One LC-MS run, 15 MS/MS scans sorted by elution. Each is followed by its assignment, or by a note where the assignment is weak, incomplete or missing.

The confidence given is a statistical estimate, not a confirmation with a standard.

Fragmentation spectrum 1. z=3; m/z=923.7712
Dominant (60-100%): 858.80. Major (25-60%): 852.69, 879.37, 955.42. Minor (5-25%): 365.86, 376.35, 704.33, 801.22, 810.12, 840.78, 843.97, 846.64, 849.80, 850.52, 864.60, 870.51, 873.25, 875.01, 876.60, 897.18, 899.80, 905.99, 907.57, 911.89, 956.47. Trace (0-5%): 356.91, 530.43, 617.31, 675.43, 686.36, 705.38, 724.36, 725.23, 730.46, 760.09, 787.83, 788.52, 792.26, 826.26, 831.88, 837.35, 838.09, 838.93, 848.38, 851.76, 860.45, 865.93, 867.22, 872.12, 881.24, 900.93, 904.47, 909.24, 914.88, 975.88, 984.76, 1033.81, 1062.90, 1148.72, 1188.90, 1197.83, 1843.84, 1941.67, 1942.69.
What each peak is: 376.35 is y1 +K[+229.1629], 730.46 is y4 +PTR, 365.86 is y4^2, 724.36 is y11^2, 760.09 is y12^2 +A, 858.80 is y14^2 +PT, 1033.81 is y17^2 +PAT[+79.9663], 530.43 is b3 +[+229.1629]-SNV, 617.31 is b4 +S, 704.33 is b5 +S, 792.26 is b14^2, 1197.83 is b21^2, 975.88 is y16-H2O^2, 686.36 is b5-H2O, 955.42 is b8-H3PO4, 870.51 is b16-H3PO4^2, 1941.67 is b18-H3PO4, 1148.72 is b21-H3PO4^2, 801.22 is b6 or y13-H2O^2, 810.12 is y14-H3PO4^2 or y13^2, 705.38 is b5 isotope, 956.47 is b8-H3PO4 isotope, 1942.69 is b18-H3PO4 isotope
Sequence: [+229.1629]-SNVSSPAT[+79.9663]PTASSSSS[+79.9663]TTPTRK[+229.1629]
Confidence: 0.15
Not ruled out: [+229.1629]-SNVSSPAT[+79.9663]PTASSSSSTT[+79.9663]PTRK[+229.1629] (prob. 0.10); [+229.1629]-SNVSSPAT[+79.9663]PTASSSS[+79.9663]STTPTRK[+229.1629] (prob. 0.10); [+229.1629]-SNVSSPATPT[+79.9663]ASSSSS[+79.9663]TTPTRK[+229.1629] (prob. 0.10)

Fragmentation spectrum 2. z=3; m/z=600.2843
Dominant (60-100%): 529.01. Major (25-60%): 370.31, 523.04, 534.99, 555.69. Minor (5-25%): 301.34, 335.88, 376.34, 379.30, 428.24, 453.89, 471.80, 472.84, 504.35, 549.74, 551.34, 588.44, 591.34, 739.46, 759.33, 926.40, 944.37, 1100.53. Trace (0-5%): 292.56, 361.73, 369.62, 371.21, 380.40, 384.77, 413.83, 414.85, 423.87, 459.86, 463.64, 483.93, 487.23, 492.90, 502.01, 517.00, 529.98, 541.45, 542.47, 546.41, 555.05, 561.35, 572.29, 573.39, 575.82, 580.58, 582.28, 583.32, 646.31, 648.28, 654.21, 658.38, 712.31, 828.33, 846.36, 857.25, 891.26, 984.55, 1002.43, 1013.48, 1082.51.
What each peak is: 376.34 is y1 +K[+229.1629], 504.35 is y2 +Q, 301.34 is y3^2 +P, 384.77 is y4^2 +S[+79.9663], 428.24 is y5^2 +S, 471.80 is y6^2 +S, 857.25 is b5, 944.37 is b6 +S, 487.23 is y2-NH3, 335.88 is y4-H3PO4^2, 379.30 is y5-H3PO4^2, 523.04 is y8-H3PO4^2, 759.33 is b5-H3PO4, 846.36 is b6-H3PO4, 926.40 is b6-H2O, 1013.48 is b7-H2O, 1100.53 is b8-H3PO4
Sequence: [+229.1629]-YPS[+79.9663]SISSS[+79.9663]PQK[+229.1629]
Confidence: 0.55
Not ruled out: [+229.1629]-YPSS[+79.9663]ISSS[+79.9663]PQK[+229.1629] (prob. 0.45)

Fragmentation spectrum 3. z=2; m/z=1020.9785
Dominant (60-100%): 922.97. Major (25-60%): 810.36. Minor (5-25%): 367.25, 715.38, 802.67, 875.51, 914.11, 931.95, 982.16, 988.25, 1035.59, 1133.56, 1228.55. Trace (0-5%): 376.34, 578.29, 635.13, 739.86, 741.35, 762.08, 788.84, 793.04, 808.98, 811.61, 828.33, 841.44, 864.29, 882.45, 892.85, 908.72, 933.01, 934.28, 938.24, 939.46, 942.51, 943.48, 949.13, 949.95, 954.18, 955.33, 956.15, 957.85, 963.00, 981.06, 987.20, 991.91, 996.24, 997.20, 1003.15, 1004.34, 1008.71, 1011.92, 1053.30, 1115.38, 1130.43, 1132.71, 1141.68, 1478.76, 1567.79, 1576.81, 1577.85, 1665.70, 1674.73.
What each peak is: 376.34 is y1 +K[+229.1629], 715.38 is y4 +PIE, 882.45 is y5 +S[+79.9663], 939.46 is y6 +G, 1133.56 is y8 +PP, 1674.73 is y12, 367.25 is b1 +[+229.1629]-H, 741.35 is b4 +PNY, 1665.70 is b12, 841.44 is y6-H3PO4, 1035.59 is y8-H3PO4, 1576.81 is y12-H3PO4, 810.36 is b5-H3PO4, 1228.55 is b9-H3PO4, 1567.79 is b12-H3PO4, 1577.85 is y12-H3PO4 isotope
Sequence: [+229.1629]-HPNYS[+79.9663]PPGS[+79.9663]PIEK[+229.1629]
Confidence: 0.99
Not ruled out: -

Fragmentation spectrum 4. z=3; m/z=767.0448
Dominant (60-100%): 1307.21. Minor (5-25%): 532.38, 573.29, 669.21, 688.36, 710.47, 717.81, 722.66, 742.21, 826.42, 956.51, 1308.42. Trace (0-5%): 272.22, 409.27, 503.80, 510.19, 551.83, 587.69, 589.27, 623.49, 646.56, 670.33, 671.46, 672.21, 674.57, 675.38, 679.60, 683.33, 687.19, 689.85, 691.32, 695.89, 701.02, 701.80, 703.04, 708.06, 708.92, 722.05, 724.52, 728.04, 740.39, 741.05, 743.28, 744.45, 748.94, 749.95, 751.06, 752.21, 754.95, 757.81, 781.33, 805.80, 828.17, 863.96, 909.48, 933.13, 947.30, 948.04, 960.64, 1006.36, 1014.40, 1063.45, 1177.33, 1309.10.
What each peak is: 272.22 is y2 +PR, 409.27 is y3 +H, 510.19 is y4 +T, 623.49 is y5 +I, 710.47 is y6 +S, 781.33 is y7 +A, 1006.36 is y9 +PQ, 503.80 is y9^2, 1063.45 is y10 +G, 532.38 is y10^2, 688.36 is y13^2 +PSQ, 573.29 is b3 +[+229.1629]-ETL, 722.66 is y14-H3PO4^2, 826.42 is b6-H3PO4
Sequence: [+229.1629]-ETLPSS[+79.9663]PSQGPQASITHPR
Confidence: 0.95
Not ruled out: -

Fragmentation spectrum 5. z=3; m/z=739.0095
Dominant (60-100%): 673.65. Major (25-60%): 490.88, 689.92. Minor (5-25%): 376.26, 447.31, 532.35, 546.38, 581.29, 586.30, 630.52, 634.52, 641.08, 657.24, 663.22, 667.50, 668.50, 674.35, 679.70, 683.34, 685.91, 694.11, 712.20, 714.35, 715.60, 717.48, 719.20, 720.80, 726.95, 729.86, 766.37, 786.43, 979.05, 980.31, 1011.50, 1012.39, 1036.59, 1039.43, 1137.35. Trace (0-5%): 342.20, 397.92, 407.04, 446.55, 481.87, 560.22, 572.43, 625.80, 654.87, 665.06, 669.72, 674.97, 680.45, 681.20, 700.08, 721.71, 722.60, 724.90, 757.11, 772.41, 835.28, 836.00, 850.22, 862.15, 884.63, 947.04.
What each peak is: 376.26 is y1 +K[+229.1629], 447.31 is y2 +A, 546.38 is y3 +V, 490.88 is y7^2, 581.29 is y8^2 +T[+79.9663], 674.35 is y9^2 +W, 766.37 is y11^2 +PS, 532.35 is y8-H3PO4^2, 586.30 is b4-H3PO4, 1137.35 is b8-H3PO4, 786.43 is b12-H3PO4^2, 683.34 is y4 or b5-H3PO4
Sequence: [+229.1629]-SAES[+79.9663]PSWT[+79.9663]PAEHVAK[+229.1629]
Confidence: 0.80
Not ruled out: [+229.1629]-S[+79.9663]AESPSWT[+79.9663]PAEHVAK[+229.1629] (prob. 0.10)

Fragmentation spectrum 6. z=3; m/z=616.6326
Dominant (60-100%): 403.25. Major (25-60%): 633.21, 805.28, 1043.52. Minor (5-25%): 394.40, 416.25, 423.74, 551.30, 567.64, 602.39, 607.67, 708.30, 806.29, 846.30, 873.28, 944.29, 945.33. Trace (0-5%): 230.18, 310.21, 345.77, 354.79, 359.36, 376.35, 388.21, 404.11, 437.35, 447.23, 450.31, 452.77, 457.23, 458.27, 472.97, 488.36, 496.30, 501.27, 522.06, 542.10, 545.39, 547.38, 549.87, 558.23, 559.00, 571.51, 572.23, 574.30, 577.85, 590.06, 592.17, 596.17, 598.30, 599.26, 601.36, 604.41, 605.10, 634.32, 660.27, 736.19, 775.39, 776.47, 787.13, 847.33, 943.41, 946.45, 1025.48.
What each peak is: 496.30 is y4, 708.30 is y6 +PD, 354.79 is y6^2, 805.28 is y7 +P, 403.25 is y7^2, 452.77 is y8^2 +V, 488.36 is y9^2 +A, 602.39 is y11^2 +LD, 873.28 is b5, 944.29 is b6 +A, 1043.52 is b7 +V, 547.38 is b3-H3PO4, 775.39 is b5-H3PO4, 846.30 is b6-H3PO4, 423.74 is b6-H3PO4^2, 776.47 is b5-H3PO4 isotope, 806.29 is y7 isotope, 847.33 is b6-H3PO4 isotope
Sequence: [+229.1629]-T[+79.9663]FSLDAVPPDHSPR
Confidence: 0.65
Not ruled out: [+229.1629]-TFS[+79.9663]LDAVPPDHSPR (prob. 0.35)

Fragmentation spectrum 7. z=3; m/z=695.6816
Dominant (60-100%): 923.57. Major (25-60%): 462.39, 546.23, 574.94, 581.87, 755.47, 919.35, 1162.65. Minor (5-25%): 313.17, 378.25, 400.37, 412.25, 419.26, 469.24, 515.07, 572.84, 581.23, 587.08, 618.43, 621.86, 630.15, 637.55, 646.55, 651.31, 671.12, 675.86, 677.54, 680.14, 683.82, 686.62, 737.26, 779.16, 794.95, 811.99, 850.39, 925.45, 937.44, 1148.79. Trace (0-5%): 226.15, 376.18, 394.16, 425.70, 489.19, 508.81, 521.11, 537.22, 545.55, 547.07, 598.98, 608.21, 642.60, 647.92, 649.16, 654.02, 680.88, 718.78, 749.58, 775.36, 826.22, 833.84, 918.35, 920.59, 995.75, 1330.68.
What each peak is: 419.26 is y3 +PFR, 755.47 is y7, 378.25 is y7^2, 923.57 is y9 +PA, 462.39 is y9^2, 574.94 is y12^2 +PGA, 618.43 is y13^2 +S, 654.02 is y14^2 +A, 850.39 is b6, 937.44 is b7 +S, 546.23 is b9^2 +PG, 1162.65 is b10 +A, 581.87 is b10^2, 1330.68 is b12 +PA, 919.35 is b7-H2O, 537.22 is b9-H2O^2, 572.84 is b10-H2O^2, 749.58 is b15-H3PO4^2
Sequence: [+229.1629]-S[+79.9663]PDAVASPGAPAPAPAPFR
Confidence: 0.99
Not ruled out: -

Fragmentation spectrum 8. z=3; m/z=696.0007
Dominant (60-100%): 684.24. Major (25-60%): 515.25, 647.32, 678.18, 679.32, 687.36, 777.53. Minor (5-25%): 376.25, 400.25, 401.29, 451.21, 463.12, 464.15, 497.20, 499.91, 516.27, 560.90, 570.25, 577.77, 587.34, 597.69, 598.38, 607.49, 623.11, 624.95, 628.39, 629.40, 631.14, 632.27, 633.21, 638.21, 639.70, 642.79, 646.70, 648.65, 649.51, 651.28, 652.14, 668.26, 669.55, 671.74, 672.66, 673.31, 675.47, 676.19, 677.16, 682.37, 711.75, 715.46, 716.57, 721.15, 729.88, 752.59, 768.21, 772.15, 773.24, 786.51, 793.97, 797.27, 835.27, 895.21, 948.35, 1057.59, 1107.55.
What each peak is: 400.25 is y3 +PQR, 515.25 is y4 +D, 628.39 is y5 +L, 715.46 is y6 +S, 772.15 is y7 +G, 668.26 is b4, 797.27 is b5 +E, 607.49 is b9^2, 729.88 is b12^2 +TGS, 786.51 is b13^2 +L, 497.20 is y4-H2O, 570.25 is b4-H3PO4, 598.38 is b9-H2O^2, 777.53 is b13-H2O^2, 516.27 is y4 isotope, 629.40 is y5 isotope, 773.24 is y7 isotope
Sequence: [+229.1629]-SS[+79.9663]LAETLDSTGSLDPQR
Confidence: 0.60
Not ruled out: [+229.1629]-S[+79.9663]SLAETLDSTGSLDPQR (prob. 0.25)

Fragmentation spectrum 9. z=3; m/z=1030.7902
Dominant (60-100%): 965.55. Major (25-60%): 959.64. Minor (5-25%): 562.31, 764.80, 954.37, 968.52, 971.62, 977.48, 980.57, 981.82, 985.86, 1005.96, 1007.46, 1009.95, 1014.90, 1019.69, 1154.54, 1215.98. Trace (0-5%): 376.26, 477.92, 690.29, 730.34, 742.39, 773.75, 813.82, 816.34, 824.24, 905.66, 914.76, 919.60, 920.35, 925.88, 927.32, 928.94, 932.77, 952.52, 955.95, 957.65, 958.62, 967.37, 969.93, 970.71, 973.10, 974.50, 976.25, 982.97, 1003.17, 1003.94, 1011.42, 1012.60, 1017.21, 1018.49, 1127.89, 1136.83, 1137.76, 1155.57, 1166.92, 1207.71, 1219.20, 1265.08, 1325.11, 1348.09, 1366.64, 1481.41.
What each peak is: 562.31 is y2 +WK[+229.1629], 1154.54 is y7, 1366.64 is y9 +PD, 742.39 is b4, 954.37 is b6 +PD, 477.92 is b6^2, 1012.60 is b15^2, 1207.71 is b18^2 +ENF, 1265.08 is b19^2 +D, 730.34 is b11-H3PO4^2, 813.82 is b12-H3PO4^2, 959.64 is b14-H2O^2, 1215.98 is b19-H3PO4^2, 1155.57 is y7 isotope
Sequence: [+229.1629]-DIQRPDS[+79.9663]EHGLS[+79.9663]PDSENFDWK[+229.1629]
Confidence: 0.95
Not ruled out: -

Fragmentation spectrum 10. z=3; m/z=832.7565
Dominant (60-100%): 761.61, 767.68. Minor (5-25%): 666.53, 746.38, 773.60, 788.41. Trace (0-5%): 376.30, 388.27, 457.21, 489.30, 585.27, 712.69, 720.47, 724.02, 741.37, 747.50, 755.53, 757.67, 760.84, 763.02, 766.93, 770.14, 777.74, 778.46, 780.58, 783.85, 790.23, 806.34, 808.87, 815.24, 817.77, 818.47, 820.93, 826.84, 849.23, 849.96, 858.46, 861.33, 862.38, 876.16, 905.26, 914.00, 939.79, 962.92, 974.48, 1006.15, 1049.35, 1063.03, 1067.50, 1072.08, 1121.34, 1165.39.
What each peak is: 746.38 is y4, 666.53 is y7^2 +K[+229.1629]LD, 724.02 is y8^2 +D, 780.58 is y9^2 +L, 761.61 is b9^2, 818.47 is b10^2 +L, 876.16 is b11^2 +D, 815.24 is y10-H3PO4^2, 585.27 is b4-H3PO4, 1067.50 is b8-H3PO4, 747.50 is y4 isotope
Sequence: [+229.1629]-SAS[+79.9663]QSS[+79.9663]LDK[+229.1629]LDQELK[+229.1629]
Confidence: 0.65
Not ruled out: [+229.1629]-SAS[+79.9663]QS[+79.9663]SLDK[+229.1629]LDQELK[+229.1629] (prob. 0.20); [+229.1629]-SASQS[+79.9663]S[+79.9663]LDK[+229.1629]LDQELK[+229.1629] (prob. 0.05); [+229.1629]-S[+79.9663]ASQSS[+79.9663]LDK[+229.1629]LDQELK[+229.1629] (prob. 0.05)

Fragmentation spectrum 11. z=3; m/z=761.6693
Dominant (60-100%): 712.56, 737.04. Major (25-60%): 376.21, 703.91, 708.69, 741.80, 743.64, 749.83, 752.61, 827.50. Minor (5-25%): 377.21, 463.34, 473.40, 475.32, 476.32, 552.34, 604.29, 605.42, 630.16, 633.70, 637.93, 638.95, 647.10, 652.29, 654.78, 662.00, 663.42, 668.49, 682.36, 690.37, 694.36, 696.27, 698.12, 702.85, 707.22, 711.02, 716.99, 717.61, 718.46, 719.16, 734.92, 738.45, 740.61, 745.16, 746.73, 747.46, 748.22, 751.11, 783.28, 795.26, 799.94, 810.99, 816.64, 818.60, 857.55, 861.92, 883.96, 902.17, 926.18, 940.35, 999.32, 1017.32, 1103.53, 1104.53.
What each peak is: 376.21 is y3 +NSR, 463.34 is y4 +S, 630.16 is y5 +S[+79.9663], 1017.32 is y9, 737.04 is y12^2 +EYY, 682.36 is b4, 940.35 is b6 +EE, 1103.53 is b7 +Y, 633.70 is b8^2 +Y, 827.50 is b12^2, 752.61 is y13-H3PO4^2, 861.92 is b13-H3PO4^2, 902.17 is y8 or b13-H2O^2, 1104.53 is b7 isotope
Sequence: [+229.1629]-LPEIEEYYDGNTS[+79.9663]SNSR
Confidence: 0.70
Not ruled out: [+229.1629]-LPEIEEYYDGNTSS[+79.9663]NSR (prob. 0.15); [+229.1629]-LPEIEEYYDGNT[+79.9663]SSNSR (prob. 0.10)

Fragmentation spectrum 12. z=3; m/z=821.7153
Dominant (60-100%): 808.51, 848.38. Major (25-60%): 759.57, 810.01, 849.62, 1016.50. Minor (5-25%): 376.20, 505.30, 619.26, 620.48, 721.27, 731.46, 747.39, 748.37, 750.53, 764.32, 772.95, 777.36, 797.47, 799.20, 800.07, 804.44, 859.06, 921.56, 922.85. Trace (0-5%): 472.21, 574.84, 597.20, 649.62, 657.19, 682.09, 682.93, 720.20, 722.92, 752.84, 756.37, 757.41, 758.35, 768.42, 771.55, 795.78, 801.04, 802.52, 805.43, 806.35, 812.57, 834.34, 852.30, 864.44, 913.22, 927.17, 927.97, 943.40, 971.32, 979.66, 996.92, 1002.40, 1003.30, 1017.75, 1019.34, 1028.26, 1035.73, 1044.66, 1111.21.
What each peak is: 376.20 is y1 +K[+229.1629], 505.30 is y2 +E, 620.48 is y3 +D, 721.27 is y4 +T, 852.30 is y5 +M, 1019.34 is y6 +S[+79.9663], 731.46 is y10^2, 808.51 is y12^2 +PG, 859.06 is y13^2 +T, 472.21 is b2 +[+229.1629]-EL, 619.26 is b3 +F, 747.39 is b4 +Q, 848.38 is b5 +T, 834.34 is y5-H2O, 799.20 is y12-H2O^2, 810.01 is y13-H3PO4^2, 757.41 is b12-H3PO4^2, 797.47 is b12-H2O^2, 759.57 is y11^2 or y12-H3PO4^2, 922.85 is y14^2 or b14^2, 748.37 is b4 isotope
Sequence: [+229.1629]-ELFQTPGPSEES[+79.9663]MTDEK[+229.1629]
Confidence: 0.95
Not ruled out: -

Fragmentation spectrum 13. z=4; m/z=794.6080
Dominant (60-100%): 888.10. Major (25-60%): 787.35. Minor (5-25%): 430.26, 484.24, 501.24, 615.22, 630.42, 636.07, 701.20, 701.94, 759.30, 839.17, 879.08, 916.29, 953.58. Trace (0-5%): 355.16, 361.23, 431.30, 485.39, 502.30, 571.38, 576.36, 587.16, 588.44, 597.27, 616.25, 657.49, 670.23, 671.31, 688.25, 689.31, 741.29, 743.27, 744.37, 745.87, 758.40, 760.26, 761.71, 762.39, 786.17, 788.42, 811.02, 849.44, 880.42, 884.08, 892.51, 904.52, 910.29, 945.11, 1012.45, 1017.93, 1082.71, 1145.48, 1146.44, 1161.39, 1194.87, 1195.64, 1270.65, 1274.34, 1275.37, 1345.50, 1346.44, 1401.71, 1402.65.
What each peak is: 430.26 is y4, 501.24 is y5 +A, 630.42 is y6 +E, 759.30 is y7 +E, 811.02 is y15^2, 888.10 is y17^2 +PG, 953.58 is y18^2 +M, 361.23 is b1 +[+229.1629]-M, 688.25 is b4 +PET, 787.35 is b5 +V, 636.07 is b9^2, 1401.71 is b10 +M, 701.20 is b10^2, 484.24 is y5-NH3, 879.08 is y17-H2O^2, 1195.64 is y23-H3PO4^2, 670.23 is b4-H2O, 839.17 is y16^2 or y17-H3PO4^2, 431.30 is y4 isotope, 485.39 is y5-NH3 isotope, 502.30 is y5 isotope, 671.31 is b4-H2O isotope, 689.31 is b4 isotope, 760.26 is y7 isotope, 788.42 is b5 isotope, 1402.65 is b10 isotope
Sequence: [+229.1629]-MPETVPQEEMPGPPLNSES[+79.9663]GEEAPTGR
Confidence: 0.50
Not ruled out: [+229.1629]-MPETVPQEEMPGPPLNS[+79.9663]ESGEEAPTGR (prob. 0.50)

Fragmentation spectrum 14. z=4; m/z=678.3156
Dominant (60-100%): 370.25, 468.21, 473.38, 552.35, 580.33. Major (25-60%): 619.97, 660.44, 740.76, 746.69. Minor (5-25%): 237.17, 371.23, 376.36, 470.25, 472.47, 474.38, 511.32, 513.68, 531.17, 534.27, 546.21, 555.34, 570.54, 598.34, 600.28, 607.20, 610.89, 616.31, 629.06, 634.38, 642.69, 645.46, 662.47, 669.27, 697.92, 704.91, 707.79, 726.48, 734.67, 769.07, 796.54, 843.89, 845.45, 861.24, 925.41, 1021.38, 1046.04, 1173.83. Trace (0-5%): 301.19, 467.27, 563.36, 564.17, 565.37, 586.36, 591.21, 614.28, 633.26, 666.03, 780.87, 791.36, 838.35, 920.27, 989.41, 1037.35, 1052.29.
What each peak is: 376.36 is y1 +K[+229.1629], 473.38 is y2 +P, 237.17 is y2^2, 1021.38 is y8, 511.32 is y8^2, 534.27 is b4, 591.21 is b5 +G, 662.47 is b6 +A, 791.36 is b7 +E, 920.27 is b8 +E, 845.45 is b15^2, 1046.04 is b20^2, 642.69 is b12-H3PO4^2, 474.38 is y2 isotope
Sequence: [+42.0106]-SLQYGAEET[+79.9663]PLAGSYGAADSFPK[+229.1629]
Confidence: 0.30
Not ruled out: [+42.0106]-SLQYGAEETPLAGSYGAADS[+79.9663]FPK[+229.1629] (prob. 0.25); [+42.0106]-SLQYGAEETPLAGSY[+79.9663]GAADSFPK[+229.1629] (prob. 0.25); [+42.0106]-SLQYGAEETPLAGS[+79.9663]YGAADSFPK[+229.1629] (prob. 0.20)

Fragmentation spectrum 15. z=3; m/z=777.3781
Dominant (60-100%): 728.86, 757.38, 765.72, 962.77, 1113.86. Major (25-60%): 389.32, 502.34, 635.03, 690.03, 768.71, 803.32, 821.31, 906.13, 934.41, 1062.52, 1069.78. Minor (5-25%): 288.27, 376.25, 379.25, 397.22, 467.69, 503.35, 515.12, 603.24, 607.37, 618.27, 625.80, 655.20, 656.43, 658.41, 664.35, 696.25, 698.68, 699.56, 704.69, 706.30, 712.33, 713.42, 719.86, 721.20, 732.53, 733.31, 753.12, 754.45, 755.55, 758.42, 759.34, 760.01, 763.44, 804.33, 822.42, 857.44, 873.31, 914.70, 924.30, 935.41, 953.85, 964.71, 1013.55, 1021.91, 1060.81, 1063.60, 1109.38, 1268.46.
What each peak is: 288.27 is y2 +LR, 389.32 is y3 +T, 502.34 is y4 +L, 603.24 is y5 +T, 757.38 is y7 +PG, 379.25 is y7^2, 924.30 is y8 +S[+79.9663], 1268.46 is y11 +DDN, 635.03 is y11^2, 698.68 is y12^2 +Q, 755.55 is y13^2 +L, 397.22 is b1 +[+229.1629]-S[+79.9663], 607.37 is b3 +PL, 821.31 is b5 +TI, 934.41 is b6 +L, 1062.52 is b7 +Q, 914.70 is b14^2, 1021.91 is b16^2 +LT, 706.30 is y13-H3PO4^2, 906.13 is b14-H2O^2, 503.35 is y4 isotope, 758.42 is y7 isotope, 822.42 is b5 isotope, 935.41 is b6 isotope, 1063.60 is b7 isotope
Sequence: [+229.1629]-S[+79.9663]PLTILQDDNS[+79.9663]PGTLTLR
Confidence: 0.98
Not ruled out: -

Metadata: The material is from Homo sapiens. Sample details: strain: HEK293T; material: cells; extract: phosphopeptide enrichment (Fe-NTA); fraction: 4. Peptides were generated by digestion with trypsin. Fragment spectra were generated by CID and measured on Orbitrap Fusion Lumos. Fragment masses are of low resolution, good to about 0.5 m/z.